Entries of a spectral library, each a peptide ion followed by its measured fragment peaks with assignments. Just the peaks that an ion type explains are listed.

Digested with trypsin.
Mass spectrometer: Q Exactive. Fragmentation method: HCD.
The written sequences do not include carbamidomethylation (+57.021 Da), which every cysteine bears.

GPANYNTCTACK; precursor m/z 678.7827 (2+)
- (127.086,89) "a2"
- (129.102,15) "y1-H2O"
- (130.086,8) "y1-NH3"
- (133.042,12) "imm(C(cam))"
- (136.075,28) "imm(Y)"
- (141.101,11) "int(PA-CO)"
- (147.112,20) "y1"
- (155.081,100) "b2"
- (169.096,14) "int(PA)"
- (186.086,2) "int(AN)"
- (198.122,9) "a3"
- (208.107,14) "b3-H2O"
- (226.117,36) "b3"
- (250.117,7) "int(NY-CO)"
- (278.112,8) "int(NY)"
- (283.138,13) "int(PAN)"
- (289.131,4) "y2-H2O"
- (290.112,2) "y2-NH3"
- (307.142,46) "y2"
- (312.163,3) "a4"
- (323.133,10) "b4-NH3"
- (333.121,4) "int(CTA)"
- (340.160,14) "b4"
- (378.177,23) "y3"
- (479.224,18) "y4"
- (486.194,3) "b5-NH3"
- (639.255,23) "y5"
- (722.289,3) "y6-H2O"
- (740.303,37) "y6"
- (836.326,3) "y7-H2O"
- (837.310,8) "y7-NH3"
- (854.345,34) "y7"
- (1000.385,3) "y8-NH3"
- (1017.407,23) "y8"
- (1114.415,3) "y9-NH3"
- (1115.409,3) "y9-NH3 isotope"
- (1131.448,15) "y9"
- (1185.453,6) "y10-NH3"
- (1202.489,14) "y10"
ID confidence: confident

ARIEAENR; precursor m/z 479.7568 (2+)
- (84.045,88) "imm(E-H2O)"
- (86.097,42) "imm(L/I)"
- (102.055,19) "imm(E)"
- (112.087,60) "imm(R-NH3)"
- (158.093,17) "y1-NH3"
- (175.119,100) "y1"
- (211.119,89) "b2-NH3"
- (272.135,67) "y2-NH3"
- (289.162,73) "y2"
- (366.186,10) "y6^2"
- (435.722,13) "y7-NH3^2"
- (470.271,16) "b4"
- (471.246,18) "p-NH3^2"
- (489.242,24) "y4"
- (541.314,14) "b5"
- (618.284,15) "y5"
- (670.348,55) "b6"
- (731.363,14) "y6"
ID confidence: confident

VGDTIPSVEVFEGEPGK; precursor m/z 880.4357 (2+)
- (129.101,13) "a2"
- (147.111,11) "y1"
- (157.096,19) "b2"
- (185.091,13) "int(PS)"
- (187.143,15) "int(TI-CO)"
- (197.127,6) "int(TI-H2O)"
- (199.070,12) "int(DT-H2O)"
- (215.137,15) "int(TI)"
- (217.080,23) "int(DT)"
- (256.091,28) "int(GDT-H2O)"
- (272.122,31) "b3"
- (274.101,37) "int(GDT)"
- (284.159,13) "y3-NH3"
- (301.185,69) "y3"
- (355.158,76) "b4-H2O"
- (373.168,63) "b4"
- (387.185,25) "int(GDTI)"
- (413.197,29) "y4-NH3"
- (458.258,35) "a5"
- (468.246,20) "b5-H2O"
- (486.257,12) "b5"
- (487.252,20) "y5"
- (512.270,27) "int(PSVEV)"
- (616.287,19) "y6"
- (637.809,11) "y12^2"
- (659.340,7) "int(PSVEVF)"
- (763.353,25) "y7"
- (862.430,18) "y8"
- (974.436,28) "y9-NH3"
- (991.473,13) "y9"
- (1177.567,5) "y11"
- (1256.615,11) "y12-H2O"
- (1274.616,100) "y12"
ID confidence: confident